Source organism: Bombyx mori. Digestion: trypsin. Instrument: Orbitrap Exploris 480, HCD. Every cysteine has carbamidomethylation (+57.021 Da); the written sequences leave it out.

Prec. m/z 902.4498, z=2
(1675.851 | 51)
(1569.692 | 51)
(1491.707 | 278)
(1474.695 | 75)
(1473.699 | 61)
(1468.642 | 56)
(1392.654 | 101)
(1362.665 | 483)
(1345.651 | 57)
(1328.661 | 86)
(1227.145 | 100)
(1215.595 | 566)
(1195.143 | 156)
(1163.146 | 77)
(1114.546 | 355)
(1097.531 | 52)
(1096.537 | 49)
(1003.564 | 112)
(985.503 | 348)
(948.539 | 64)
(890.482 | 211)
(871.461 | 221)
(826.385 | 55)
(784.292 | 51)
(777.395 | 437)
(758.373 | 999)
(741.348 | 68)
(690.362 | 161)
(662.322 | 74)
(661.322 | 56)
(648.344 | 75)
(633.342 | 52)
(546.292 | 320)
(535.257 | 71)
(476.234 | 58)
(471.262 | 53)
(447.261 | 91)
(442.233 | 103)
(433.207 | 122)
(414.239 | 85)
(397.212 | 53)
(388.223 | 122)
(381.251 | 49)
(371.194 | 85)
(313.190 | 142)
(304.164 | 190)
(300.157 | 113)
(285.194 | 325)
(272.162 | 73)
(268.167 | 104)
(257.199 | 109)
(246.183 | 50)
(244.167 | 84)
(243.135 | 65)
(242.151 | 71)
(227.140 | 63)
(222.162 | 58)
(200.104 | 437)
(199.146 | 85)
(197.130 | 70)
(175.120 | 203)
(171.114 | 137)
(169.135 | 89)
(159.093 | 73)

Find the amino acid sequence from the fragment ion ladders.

Converting the precursor at m/z 902.4498 (2+) to neutral mass gives 1802.885 Da.

Take water plus a proton (19.018) as the start and read the y series from the C-terminus:
y1 175.120: +156.102 = R
y2 304.164: +129.044 = E
y3 433.207: +129.043 = E
y4 546.292: +113.085 = L/I
y5 661.322: +115.030 = D
y6 758.373: +97.051 = P
y7 871.461: +113.088 = L/I
y8 985.503: +114.042 = N
y9 1114.546: +129.043 = E
y10 1215.595: +101.049 = T
y11 1362.665: +147.070 = F
y12 1491.707: +129.042 = E
From the last y ion up to MH+: 312.19 = tentatively R + R

b ions read from the N-terminal end; the starting point is a proton (1.007):
b ion 200.104: +199.097 = tentatively A + Q, order unknown
b ion 313.190: +113.086 = L/I
b ion 442.233: +129.043 = E

Together the steps give [gap 199.097]LEFTENLPDLEER, with each open stretch written as its mass. L is written for L/I.

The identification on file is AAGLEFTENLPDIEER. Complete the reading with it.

199.097 Da is AAG, whose residues add up to 199.096.
The whole peptide comes to 1802.869 Da, against 1802.885 measured.

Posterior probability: 99%
Explained peaks: 175.12: y(1) | 304.16: y(2) | 433.21: y(3) | 546.29: y(4) | 661.32: y(5) | 758.37: y(6) | 871.46: y(7) | 985.50: y(8) | 1114.55: y(9) | 1215.60: y(10) | 1362.67: y(11) | 1491.71: y(12) | 200.10: b(3) | 313.19: b(4) | 442.23: b(5) | 741.35: y(6)-NH3 | 1096.54: y(9)-H2O | 1473.70: y(12)-H2O | 285.19: a(4) | 414.24: a(5) | 171.11: internal GL | 242.15: internal AGL | 243.14: internal LE | 300.16: internal GLE | 371.19: internal AGLE | 1097.53: y(9)-H2O 13C | 1474.70: y(12)-H2O 13C